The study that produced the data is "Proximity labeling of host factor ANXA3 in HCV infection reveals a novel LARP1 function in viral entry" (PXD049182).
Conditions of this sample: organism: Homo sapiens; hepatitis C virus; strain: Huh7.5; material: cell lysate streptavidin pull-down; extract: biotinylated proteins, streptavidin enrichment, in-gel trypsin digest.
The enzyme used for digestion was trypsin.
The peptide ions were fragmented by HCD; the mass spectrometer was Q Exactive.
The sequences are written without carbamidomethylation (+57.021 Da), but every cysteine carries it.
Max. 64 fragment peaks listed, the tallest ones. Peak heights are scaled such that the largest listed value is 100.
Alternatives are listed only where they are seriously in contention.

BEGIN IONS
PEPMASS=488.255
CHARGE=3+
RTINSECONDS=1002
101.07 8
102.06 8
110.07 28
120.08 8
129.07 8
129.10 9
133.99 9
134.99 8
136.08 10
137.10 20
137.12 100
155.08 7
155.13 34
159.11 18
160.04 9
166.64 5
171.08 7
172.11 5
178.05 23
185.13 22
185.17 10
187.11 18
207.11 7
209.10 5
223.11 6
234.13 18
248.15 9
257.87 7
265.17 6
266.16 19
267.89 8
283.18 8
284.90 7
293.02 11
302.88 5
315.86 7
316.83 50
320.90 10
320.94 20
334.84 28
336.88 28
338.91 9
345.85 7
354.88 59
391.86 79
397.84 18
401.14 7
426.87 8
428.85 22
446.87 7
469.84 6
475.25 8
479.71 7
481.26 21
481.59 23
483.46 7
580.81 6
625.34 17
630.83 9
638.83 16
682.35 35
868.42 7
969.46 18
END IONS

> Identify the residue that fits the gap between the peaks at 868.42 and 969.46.
With a residue mass of 101.05, threonine (T) matches the gap of 101.04.

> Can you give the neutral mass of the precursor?
1461.743 Da, from (m/z − 1.00728) × 3.

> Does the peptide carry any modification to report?
Modified: yes (a heavy SILAC label on K5 and a heavy SILAC label on K13).

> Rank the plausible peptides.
{"VSGNK[Label:13C(6)15N(2)]TDQDNIQK[Label:13C(6)15N(2)]": "confident"}

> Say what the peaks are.
101.07 = imm(Q), 137.12 = y1-H2O+, 155.13 = y1+, 159.11 = a2+, 187.11 = b2+, 265.17 = y2-H2O+, 266.16 = y2-NH3+, 283.18 = y2+, 625.34 = y5+, 638.83 = y11++, 682.35 = y12++, 868.42 = y7+, 969.46 = y8+

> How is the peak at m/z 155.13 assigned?
For m/z 155.13, the assignment is y1+: the last residue (K), charge 1+.

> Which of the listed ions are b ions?
b2.

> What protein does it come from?
Rho GTPase-activating protein 5 (ARHGAP5, Q13017, Homo sapiens), residues 1298 to 1310.